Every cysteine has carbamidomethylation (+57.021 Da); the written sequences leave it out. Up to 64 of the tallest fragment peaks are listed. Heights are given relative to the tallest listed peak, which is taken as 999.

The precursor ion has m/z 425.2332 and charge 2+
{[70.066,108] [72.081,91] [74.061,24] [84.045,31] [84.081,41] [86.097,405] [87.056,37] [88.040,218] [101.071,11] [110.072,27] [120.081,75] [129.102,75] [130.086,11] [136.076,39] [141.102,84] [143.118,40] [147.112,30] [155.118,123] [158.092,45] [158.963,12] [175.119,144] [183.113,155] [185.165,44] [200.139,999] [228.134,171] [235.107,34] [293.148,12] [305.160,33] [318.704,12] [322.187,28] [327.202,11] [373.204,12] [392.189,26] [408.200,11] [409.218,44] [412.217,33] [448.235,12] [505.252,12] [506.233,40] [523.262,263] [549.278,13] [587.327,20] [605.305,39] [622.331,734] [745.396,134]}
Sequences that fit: {"NIVNSFR": "secure, 99%"}
Elemental formula: C37H60N12O11
Mass error: +1.6 ppm
Explained intensity: 71%
Bond coverage: 5 of 6
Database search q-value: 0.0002
Neutral mass: 848.452 Da
Residues whose order the peaks leave open: N1-I2
Labelled peaks: 175.12 is y1 | 322.19 is y2 | 409.22 is y3 | 523.26 is y4 | 622.33 is y5 | 228.13 is b2 | 327.20 is b3 | 158.09 is y1-17 | 305.16 is y2-17 | 392.19 is y3-17 | 505.25 is y4-18 | 506.23 is y4-17 | 605.31 is y5-17 | 87.06 is a1 | 200.14 is a2 | 235.11 is internal-SF | 72.08 is imm(V) | 86.10 is imm(L/I) | 120.08 is imm(F)

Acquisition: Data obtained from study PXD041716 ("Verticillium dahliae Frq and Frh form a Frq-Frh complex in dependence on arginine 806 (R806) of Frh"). The sample material stems from Verticillium dahliae JR2. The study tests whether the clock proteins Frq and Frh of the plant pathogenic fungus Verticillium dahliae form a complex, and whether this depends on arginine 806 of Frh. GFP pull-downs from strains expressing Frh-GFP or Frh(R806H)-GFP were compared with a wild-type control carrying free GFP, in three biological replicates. Conditions of this sample: strain: JR2; material: mycelium; medium: simulated xylem medium; time: 2 days; extract: GFP pull-down eluate. Enzyme used for proteolysis: trypsin. The mass spectrometer used for acquisition was Q Exactive HF. The software merged each recognised isotope cluster into one peak at charge 1.